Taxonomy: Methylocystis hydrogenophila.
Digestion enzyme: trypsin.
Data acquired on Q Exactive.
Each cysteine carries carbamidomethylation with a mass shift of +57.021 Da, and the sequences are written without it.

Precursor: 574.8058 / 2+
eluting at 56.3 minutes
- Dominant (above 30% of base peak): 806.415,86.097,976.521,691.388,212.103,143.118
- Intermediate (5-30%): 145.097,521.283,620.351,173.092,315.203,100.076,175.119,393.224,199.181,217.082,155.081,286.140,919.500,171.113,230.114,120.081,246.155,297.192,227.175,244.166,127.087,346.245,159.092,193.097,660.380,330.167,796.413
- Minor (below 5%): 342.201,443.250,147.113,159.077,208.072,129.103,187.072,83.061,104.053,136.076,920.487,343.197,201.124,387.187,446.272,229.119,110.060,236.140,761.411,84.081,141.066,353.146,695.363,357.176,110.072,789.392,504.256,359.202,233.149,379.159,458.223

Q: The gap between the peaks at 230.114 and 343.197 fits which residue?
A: Observed difference: 113.083. Matching residue: leucine or isoleucine (L/I). Residue mass: 113.084.

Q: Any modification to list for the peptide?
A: Nope.

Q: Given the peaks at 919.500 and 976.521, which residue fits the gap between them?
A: The gap comes to 57.021. The residue that fits is glycine (G), residue mass 57.021.

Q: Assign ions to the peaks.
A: immonium L/I (86.097), immonium F (120.081), int TG-H2O (141.066), int GI-CO (143.118), a2 (145.097), b2-H2O (155.081), int TG (159.077), int GI (171.113), b2 (173.092), y1 (175.119), int DA (187.072), int ID-CO (201.124), b3-H2O (212.103), int ID (229.119), b3 (230.114), y2 (246.155), int GID (286.140), a4 (315.203), b4 (343.197), int GIDA (357.176), int TGID (387.187), y3 (393.224), b5 (458.223), y4-NH3 (504.256), y4 (521.283), y5 (620.351), y6 (691.388), y7-NH3 (789.392), y7 (806.415), y8 (919.500), y9 (976.521)

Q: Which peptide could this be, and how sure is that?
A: ATGIDAVQFAR
Confidence in the match: 0.99

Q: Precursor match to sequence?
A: The theoretical value, m/z 574.8066, yields a relative error of -1.3 ppm.